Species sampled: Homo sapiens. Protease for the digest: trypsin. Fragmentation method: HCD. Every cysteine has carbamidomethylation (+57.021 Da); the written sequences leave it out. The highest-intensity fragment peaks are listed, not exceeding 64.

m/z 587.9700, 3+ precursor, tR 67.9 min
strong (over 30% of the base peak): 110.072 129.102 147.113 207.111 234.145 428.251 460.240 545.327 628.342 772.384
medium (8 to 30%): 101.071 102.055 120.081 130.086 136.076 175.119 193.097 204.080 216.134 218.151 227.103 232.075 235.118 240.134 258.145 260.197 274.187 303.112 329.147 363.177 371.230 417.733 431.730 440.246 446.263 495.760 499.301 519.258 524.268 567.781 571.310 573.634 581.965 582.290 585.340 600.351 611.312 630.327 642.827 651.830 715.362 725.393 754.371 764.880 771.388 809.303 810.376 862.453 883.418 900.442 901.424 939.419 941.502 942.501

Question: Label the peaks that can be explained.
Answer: 147.113 y1+; 234.145 y2+; 460.240 y4+; 715.362 y7+; 772.384 y8+; 900.442 y9+; 519.258 y10++; 567.781 y11++; 499.301 b4+; 628.342 b5+; 725.393 b6+; 862.453 b7+; 431.730 b7++; 495.760 b8++; 524.268 b9++; 651.830 b12++; 764.880 b14++; 129.102 y1-H2O+; 130.086 y1-NH3+; 216.134 y2-H2O+; 754.371 y8-H2O+; 883.418 y9-NH3+; 611.312 b5-NH3+; 642.827 b12-H2O++; 600.351 a5+; 581.965 precursor-H2O+++; 582.290 precursor-NH3+++; 227.103 internal EP; 235.118 internal PH; 363.177 internal PHQ; 101.071 imm(Q); 102.055 imm(E); 110.072 imm(H)

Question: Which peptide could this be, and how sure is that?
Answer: (+43.01)-RVSLEPHQGPGTPESK (99%)

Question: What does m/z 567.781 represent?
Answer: The signal at m/z 567.781 corresponds to y11++, namely the last 11 residues (PHQGPGTPESK), charge 2+.

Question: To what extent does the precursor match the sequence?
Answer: Computed m/z 587.9675, giving +4.3 ppm error.